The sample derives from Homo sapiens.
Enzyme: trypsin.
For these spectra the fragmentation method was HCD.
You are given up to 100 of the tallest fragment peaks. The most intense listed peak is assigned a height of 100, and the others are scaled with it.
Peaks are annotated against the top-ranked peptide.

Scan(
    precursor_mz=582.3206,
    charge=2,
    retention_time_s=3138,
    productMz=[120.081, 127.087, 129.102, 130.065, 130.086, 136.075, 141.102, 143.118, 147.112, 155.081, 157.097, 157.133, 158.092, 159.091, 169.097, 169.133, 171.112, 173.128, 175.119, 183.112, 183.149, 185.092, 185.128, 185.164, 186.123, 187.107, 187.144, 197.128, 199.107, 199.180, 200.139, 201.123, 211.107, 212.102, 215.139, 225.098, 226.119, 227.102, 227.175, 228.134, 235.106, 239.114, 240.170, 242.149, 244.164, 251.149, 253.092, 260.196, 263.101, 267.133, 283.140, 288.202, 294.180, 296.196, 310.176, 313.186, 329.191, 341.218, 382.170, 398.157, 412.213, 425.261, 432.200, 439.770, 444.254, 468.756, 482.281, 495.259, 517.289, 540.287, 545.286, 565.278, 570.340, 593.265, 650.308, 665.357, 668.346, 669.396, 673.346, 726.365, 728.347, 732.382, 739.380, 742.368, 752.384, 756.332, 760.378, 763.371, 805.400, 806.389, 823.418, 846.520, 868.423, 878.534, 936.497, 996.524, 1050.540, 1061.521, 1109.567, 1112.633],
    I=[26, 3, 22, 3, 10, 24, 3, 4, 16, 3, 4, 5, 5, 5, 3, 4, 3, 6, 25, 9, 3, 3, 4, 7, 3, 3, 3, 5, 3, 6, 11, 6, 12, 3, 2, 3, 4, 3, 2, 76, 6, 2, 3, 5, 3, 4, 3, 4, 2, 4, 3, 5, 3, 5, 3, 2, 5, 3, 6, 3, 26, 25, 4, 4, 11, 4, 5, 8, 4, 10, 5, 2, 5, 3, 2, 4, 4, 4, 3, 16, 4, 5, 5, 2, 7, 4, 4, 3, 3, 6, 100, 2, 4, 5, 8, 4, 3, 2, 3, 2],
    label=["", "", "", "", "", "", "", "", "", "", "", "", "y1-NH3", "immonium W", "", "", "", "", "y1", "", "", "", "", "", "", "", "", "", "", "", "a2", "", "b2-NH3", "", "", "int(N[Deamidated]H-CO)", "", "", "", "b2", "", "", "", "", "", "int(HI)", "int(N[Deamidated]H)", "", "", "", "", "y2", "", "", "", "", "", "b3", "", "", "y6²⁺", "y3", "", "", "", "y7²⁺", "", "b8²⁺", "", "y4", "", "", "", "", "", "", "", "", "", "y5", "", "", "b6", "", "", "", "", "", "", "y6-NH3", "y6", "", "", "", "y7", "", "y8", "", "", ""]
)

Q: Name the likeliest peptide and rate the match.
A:
1) LNIPWN[Deamidated]HIR (90%)

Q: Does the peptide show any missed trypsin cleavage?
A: None present.

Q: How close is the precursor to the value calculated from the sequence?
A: The computed m/z is 582.3196; the error is therefore +1.6 ppm.

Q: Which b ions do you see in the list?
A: b2, b3, b6 and b8.

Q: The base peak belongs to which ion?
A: The peak at m/z 823.418 is assigned to y6, which represents the last 6 residues (PWNHIR), charge 1+.